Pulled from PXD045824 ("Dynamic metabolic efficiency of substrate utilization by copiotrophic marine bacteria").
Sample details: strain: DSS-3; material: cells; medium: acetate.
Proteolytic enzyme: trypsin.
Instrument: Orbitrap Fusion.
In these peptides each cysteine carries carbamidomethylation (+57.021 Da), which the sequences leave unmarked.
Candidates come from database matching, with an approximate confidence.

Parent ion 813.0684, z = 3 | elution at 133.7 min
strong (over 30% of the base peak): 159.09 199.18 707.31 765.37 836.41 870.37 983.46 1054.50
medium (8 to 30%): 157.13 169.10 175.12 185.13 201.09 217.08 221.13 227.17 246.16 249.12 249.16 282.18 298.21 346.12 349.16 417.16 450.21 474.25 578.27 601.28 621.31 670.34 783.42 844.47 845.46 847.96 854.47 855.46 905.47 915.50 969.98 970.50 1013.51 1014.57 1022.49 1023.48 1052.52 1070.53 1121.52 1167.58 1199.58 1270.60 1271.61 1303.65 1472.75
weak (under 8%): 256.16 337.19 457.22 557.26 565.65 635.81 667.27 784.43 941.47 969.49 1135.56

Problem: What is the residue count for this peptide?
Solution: It has 23 residues.

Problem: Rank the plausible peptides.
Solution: TFTDMAVVTPAPALWAGSFPMAR
Estimated probability: 99%

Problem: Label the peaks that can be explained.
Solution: 175.12 y1 +R | 246.16 y2 +A | 474.25 y4 +PM | 621.31 y5 +F | 765.37 y7 +GS | 836.41 y8 +A | 1022.49 y9 +W | 1135.56 y10 +L | 1303.65 y12 +PA | 249.12 b2 +TF | 667.27 b6 | 457.22 y4-17 | 221.13 a2 | 282.18 PAL internal | 337.19 PAPA internal | 159.09 imm W

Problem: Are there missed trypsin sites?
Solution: Count: 0.

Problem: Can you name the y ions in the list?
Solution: y1, y2, y4, y5, y7, y8, y9, y10 and y12.

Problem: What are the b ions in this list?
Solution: b2 and b6.

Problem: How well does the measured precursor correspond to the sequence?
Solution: The error is -5.6 ppm, given a calculated m/z of 813.0729.